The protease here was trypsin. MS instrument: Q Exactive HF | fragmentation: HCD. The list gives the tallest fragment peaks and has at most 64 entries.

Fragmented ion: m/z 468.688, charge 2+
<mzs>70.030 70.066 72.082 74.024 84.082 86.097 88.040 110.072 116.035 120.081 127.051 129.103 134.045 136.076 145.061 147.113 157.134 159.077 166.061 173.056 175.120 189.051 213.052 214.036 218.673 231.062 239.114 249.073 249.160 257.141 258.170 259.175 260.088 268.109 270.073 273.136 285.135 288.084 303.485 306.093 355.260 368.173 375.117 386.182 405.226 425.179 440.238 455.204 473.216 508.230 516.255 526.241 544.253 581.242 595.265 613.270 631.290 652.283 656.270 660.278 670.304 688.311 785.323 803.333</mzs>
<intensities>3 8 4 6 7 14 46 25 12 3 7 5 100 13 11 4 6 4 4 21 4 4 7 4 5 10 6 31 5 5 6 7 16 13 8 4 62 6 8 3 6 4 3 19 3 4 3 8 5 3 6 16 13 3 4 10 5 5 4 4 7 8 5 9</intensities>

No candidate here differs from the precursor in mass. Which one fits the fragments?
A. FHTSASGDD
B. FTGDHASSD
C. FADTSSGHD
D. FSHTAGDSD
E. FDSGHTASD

The answer is FHTSASGDD, option A.

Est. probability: 99%
Annotation: y1 = 134.05, y2 = 249.07, y3 = 306.09, b2 = 285.14, b3 = 386.18, b4 = 473.22, b5 = 544.25, b6 = 631.29, b7 = 688.31, b8 = 803.33, y1-H2O = 116.04, y2-H2O = 231.06, y3-H2O = 288.08, y4-H2O = 375.12, b3-H2O = 368.17, b4-H2O = 455.20, b5-H2O = 526.24, b6-H2O = 613.27, b8-H2O = 785.32, a2 = 257.14, a5 = 516.26, internal SG-H2O = 127.05, internal SG = 145.06, internal SA = 159.08, internal GD = 173.06, internal HT = 239.11, internal SGD = 260.09, Imm-D = 88.04, Imm-H = 110.07, Imm-F = 120.08